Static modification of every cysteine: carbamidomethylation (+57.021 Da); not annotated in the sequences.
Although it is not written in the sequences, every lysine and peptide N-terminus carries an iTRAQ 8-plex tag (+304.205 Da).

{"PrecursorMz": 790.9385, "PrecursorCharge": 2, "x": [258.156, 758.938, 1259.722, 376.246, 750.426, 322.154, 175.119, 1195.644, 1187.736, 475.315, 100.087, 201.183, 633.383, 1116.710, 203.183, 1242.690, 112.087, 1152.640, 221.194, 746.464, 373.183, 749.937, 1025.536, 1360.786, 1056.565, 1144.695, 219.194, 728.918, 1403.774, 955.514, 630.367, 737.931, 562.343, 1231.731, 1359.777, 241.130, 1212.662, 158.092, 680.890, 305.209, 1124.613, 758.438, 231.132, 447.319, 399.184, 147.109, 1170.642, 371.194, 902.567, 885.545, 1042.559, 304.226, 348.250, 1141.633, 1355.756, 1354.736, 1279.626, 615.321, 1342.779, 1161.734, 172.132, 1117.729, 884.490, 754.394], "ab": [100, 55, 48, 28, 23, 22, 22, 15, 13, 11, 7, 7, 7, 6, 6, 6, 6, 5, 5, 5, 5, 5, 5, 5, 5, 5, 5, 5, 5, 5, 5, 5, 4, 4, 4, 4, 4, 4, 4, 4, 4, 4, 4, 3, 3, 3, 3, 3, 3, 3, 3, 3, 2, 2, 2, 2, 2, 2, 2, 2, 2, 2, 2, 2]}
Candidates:
  AVSALRLEDM(+15.99)R | confident, 99%
Chemical formula: C59[13C]7H117N20[15N]O21S
Labelled peaks:
R-NH3 immonium	112.087
y1-NH3	158.092
y1	175.119
y2-CH4SO	258.156
whole tag	305.209
y2	322.154
a1	348.250
y3-CH4SO	373.183
b1	376.246
a2	447.319
b2	475.315
b3	562.343
b9²⁺	630.367
b4	633.383
b5	746.464
prec-CH4SO²⁺	758.938
y7-CH4SO	884.490
b6-NH3	885.545
b6	902.567
y9-CH4SO	1042.559
y10-CH4SO	1141.633
b8	1144.695
a9	1231.731
b9-NH3	1242.690
b9	1259.722

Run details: Sample from Phaeodactylum tricornutum. Sample details: material: cells. Protease used: trypsin. Note that the instrument was LTQ Orbitrap Velos.